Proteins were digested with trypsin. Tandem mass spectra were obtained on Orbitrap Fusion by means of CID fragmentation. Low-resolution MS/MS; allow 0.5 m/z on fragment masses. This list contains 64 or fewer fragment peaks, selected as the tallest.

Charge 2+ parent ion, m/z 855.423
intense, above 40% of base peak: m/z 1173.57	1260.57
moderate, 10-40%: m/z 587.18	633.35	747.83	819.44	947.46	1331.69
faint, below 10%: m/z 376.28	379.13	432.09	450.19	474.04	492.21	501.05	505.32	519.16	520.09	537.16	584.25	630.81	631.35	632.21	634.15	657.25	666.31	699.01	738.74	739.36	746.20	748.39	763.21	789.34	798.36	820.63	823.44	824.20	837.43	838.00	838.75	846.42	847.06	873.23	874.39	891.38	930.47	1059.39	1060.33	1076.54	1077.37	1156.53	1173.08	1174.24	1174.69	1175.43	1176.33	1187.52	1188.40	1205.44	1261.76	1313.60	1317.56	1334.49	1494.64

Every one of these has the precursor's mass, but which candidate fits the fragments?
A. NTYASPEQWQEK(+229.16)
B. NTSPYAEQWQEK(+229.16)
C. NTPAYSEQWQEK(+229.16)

It is A, NTYASPEQWQEK(+229.16). Counting the matched b and y ions gives 23 for A, 15 for B and 16 for C.

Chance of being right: 99%
Matched peaks: 1173.57 y7; 1260.57 y8; 747.83 y10²⁺; 819.44 y4; 1331.69 y9; 633.35 y3; 587.18 y7²⁺; 947.46 y5; 846.42 prec-H2O²⁺; 630.81 y8²⁺; 537.16 b5; 519.16 b5-H2O; 1261.76 y8 M+1; 505.32 y2; 376.28 y1; 450.19 b4; 1077.37 b9; 1334.49 b11; 379.13 b3; 798.36 y11²⁺; 1205.44 b10; 820.63 y4 M+1; 666.31 y9²⁺; 1156.53 y7-NH3; 763.21 b7; 1059.39 b9-H2O; 891.38 b8; 789.34 y11-H2O²⁺; 1076.54 y6; 432.09 b4-H2O; 1187.52 b10-H2O; 1313.60 y9-H2O